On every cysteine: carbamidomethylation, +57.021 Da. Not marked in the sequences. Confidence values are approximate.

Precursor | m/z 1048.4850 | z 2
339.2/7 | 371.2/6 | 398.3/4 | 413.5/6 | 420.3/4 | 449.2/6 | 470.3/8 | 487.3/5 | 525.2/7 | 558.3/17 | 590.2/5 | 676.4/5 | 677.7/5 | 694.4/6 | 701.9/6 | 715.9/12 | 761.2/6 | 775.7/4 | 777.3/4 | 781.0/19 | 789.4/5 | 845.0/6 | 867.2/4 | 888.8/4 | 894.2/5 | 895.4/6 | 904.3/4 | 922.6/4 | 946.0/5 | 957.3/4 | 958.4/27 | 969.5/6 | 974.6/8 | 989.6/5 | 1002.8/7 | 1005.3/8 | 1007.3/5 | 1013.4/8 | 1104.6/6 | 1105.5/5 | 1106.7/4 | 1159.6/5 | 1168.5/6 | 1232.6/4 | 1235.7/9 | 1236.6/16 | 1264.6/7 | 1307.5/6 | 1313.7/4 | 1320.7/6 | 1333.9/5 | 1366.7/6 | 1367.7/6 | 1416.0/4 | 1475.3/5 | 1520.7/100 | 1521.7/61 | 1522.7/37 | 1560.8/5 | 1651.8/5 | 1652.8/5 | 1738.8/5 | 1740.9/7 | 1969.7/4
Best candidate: SGAAASMPGMMDTVLNLGMNK [99%]
Calculated monoisotopic mass: 2094.9570 Da; Intensity explained: 47%; Cleavages seen: 12 of 20; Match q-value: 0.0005; Protein: pyruvate, phosphate dikinase (TCDM_00696, V5BBD4); Protein positions: 98-118; Protein's organism: Trypanosoma cruzi; Precursor neutral mass: 2094.955 Da
Fragment matches: 1520.7 -> y14, 1521.7 -> y14 M+1, 558.3 -> b7-H2O, 1235.7 -> y11, 1005.3 -> y20²⁺, 974.6 -> b11-H2O, 1366.7 -> y12, 1104.6 -> y10, 1307.5 -> b14, 761.2 -> y14²⁺, 449.2 -> y4, 1367.7 -> y12 M+1, 989.6 -> y9, 1738.8 -> y16, 1651.8 -> y15, 789.4 -> y7, 676.4 -> y6, 1105.5 -> y10 M+1, 1652.8 -> y15 M+1, 888.8 -> y8

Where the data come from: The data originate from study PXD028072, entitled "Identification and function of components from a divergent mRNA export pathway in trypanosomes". Taxon: Trypanosoma cruzi Dm28c. Conditions of this sample: strain: Dm28c; genotype: wild type. The peptides result from digestion with trypsin. The spectra were recorded on LTQ Orbitrap XL ETD. MS2 resolution: low (0.5 m/z tolerance).